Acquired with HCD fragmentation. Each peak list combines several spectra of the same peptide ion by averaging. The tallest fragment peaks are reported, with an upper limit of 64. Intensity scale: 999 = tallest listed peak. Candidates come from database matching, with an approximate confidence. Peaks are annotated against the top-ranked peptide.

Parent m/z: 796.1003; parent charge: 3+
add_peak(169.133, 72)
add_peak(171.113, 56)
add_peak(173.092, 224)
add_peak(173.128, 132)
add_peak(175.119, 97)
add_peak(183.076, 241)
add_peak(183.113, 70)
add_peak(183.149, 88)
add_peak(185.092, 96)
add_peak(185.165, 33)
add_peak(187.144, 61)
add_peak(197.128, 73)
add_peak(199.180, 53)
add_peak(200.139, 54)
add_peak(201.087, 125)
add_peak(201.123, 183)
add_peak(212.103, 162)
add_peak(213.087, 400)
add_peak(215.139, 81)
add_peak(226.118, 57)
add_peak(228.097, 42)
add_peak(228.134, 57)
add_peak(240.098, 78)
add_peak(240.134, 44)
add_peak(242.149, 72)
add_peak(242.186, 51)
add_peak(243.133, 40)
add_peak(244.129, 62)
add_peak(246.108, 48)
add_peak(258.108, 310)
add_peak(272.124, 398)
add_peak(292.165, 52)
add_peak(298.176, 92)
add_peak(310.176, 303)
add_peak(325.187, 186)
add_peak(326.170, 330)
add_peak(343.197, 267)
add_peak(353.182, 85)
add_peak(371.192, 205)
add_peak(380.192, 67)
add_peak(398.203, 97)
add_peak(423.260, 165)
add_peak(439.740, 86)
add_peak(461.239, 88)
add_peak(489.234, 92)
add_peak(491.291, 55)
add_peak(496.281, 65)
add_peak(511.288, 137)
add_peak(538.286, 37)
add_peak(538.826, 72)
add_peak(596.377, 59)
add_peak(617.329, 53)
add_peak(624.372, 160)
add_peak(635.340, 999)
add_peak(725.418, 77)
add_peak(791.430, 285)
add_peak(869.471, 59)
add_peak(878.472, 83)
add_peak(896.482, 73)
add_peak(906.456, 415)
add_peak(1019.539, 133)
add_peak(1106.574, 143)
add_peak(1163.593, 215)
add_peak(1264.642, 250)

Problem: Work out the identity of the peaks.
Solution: y2 310.176; y3 423.260; y4 538.286; y5 635.340; y7 791.430; y8 906.456; y9 1019.539; y10 1106.574; y11 1163.593; y12 1264.642; b2 201.087; b3 258.108; b4 371.192; b9 896.482; y2-H2O 292.165; y5-H2O 617.329; b2-H2O 183.076; b3-H2O 240.098; b4-H2O 353.182; b9-H2O 878.472; b9-H2O++ 439.740; b10-H2O++ 496.281; a2 173.092; a4 343.197; internal VP-CO 169.133; internal GL 171.113; internal SI-CO 173.128; internal SI-H2O 183.113; internal PD-CO 185.092; internal LT-CO 187.144; internal VP 197.128; internal SI 201.123; internal PD 213.087; internal LT 215.139; internal TGS-H2O 228.097; internal AGL 242.149; internal LK 242.186; internal KD 244.129; internal TGS 246.108; internal DGV 272.124; internal PDI 326.170; internal PGKD 398.203; internal PDIY 489.234; internal PGKDI 511.288; internal PGKDIL 624.372

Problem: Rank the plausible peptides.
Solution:
* EAGLKPGKDILTGSIDGVPDIYK, 99%

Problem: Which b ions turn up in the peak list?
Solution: b2, b3, b4 and b9.

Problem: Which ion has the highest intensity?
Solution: The signal at m/z 635.340 is annotated y5: the last 5 residues (PDIYK), charge 1+.

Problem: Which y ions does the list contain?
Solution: y2, y3, y4, y5, y7, y8, y9, y10, y11 and y12.